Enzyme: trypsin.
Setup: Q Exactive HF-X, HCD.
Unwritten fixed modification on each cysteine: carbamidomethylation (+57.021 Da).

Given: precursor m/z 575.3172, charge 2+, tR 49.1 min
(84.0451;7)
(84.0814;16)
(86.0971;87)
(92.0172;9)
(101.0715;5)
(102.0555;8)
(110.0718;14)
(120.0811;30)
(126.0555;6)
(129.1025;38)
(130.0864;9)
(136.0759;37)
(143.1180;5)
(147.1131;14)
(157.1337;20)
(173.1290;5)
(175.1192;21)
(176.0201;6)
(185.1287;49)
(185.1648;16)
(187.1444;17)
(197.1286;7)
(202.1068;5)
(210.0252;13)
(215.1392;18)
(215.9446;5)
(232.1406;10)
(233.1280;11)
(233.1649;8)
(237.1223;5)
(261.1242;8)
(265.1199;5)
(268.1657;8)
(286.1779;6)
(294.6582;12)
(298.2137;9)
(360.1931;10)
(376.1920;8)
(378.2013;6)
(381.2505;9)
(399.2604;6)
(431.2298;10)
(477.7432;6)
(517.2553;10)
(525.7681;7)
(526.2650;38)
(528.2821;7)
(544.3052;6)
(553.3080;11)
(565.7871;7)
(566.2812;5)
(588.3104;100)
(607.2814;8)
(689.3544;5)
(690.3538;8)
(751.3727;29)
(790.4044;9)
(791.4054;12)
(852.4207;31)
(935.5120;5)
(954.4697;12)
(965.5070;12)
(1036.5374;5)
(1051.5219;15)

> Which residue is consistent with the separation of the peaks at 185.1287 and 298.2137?
The gap comes to 113.0850. The residue that fits is leucine or isoleucine (L/I), residue mass 113.0841.

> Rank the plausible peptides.
1. LALTYPASTGR (confidence 0.99)

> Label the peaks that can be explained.
imm L/I	86.0971
imm Y	136.0759
a2	157.1337
y1	175.1192
b2	185.1287
int LT-28	187.1444
int LT-18	197.1286
int LT	215.1392
y2	232.1406
int YP-28	233.1280
int TY-28	237.1223
int YP	261.1242
int TY	265.1199
int ALT-18	268.1657
int ALT	286.1779
y6(2+)	294.6582
b3	298.2137
int LTY-18	360.1931
y7(2+)	376.1920
int LTY	378.2013
b4-18	381.2505
b4	399.2604
y6	588.3104
y7	751.3727
y8	852.4207
y9	965.5070
y10	1036.5374

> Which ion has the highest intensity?
The peak at m/z 588.3104 comes from y6, that is, the last 6 residues (PASTGR), charge 1+.

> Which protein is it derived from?
Glutathione peroxidase (GPX, D8LHH9), residues 147 to 157.

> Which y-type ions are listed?
y1, y2, y6, y7, y8, y9 and y10.